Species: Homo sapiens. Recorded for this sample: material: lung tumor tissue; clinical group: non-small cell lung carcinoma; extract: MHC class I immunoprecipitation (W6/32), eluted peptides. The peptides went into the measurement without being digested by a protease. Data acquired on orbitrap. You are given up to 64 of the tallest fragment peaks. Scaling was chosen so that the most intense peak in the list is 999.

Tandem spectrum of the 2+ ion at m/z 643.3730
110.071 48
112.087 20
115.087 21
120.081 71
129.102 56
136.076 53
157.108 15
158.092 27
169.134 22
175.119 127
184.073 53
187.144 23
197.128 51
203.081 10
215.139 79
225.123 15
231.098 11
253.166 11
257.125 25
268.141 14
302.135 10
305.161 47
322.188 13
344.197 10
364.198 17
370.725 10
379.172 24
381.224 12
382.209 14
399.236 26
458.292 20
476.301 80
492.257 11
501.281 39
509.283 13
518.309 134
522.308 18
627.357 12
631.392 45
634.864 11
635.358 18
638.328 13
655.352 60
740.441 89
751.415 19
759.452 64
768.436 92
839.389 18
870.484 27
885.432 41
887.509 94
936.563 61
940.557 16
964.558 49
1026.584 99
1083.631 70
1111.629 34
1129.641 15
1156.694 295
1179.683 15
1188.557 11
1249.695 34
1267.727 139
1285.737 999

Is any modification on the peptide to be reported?
No, nothing to report.

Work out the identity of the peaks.
y1 +R at 175.119, y2 +F at 322.188, y4 +PV at 518.309, y5 +I at 631.392, y6 +Q at 759.452, y7 +Q at 887.509, y8^2+ +R at 522.308, y9 +I at 1156.694, b3 +EIR at 399.236, b5 +QQ at 655.352, b6 +I at 768.436, b8 +PV at 964.558, b9 +F at 1111.629, y1-H2O at 157.108, y1-NH3 at 158.092, y2-NH3 at 305.161, y4-NH3 at 501.281, y7-NH3 at 870.484, y8-NH3 at 1026.584, b2-H2O at 225.123, b3-H2O at 381.224, b3-NH3 at 382.209, b4-H2O at 509.283, b5-NH3 at 638.328, b6-NH3 at 751.415, a2 at 215.139, a5 at 627.357, a6 at 740.441, a8 at 936.563, a9 at 1083.631, p-NH3^2+ at 634.864, p at 1285.737, PV-CO internal at 169.134, PV internal at 197.128, QQ internal at 257.125, PVF internal at 344.197, imm. R-NH3 at 112.087, imm. F at 120.081

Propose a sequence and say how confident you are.
EIRQQIPVFR
Reliability: 99%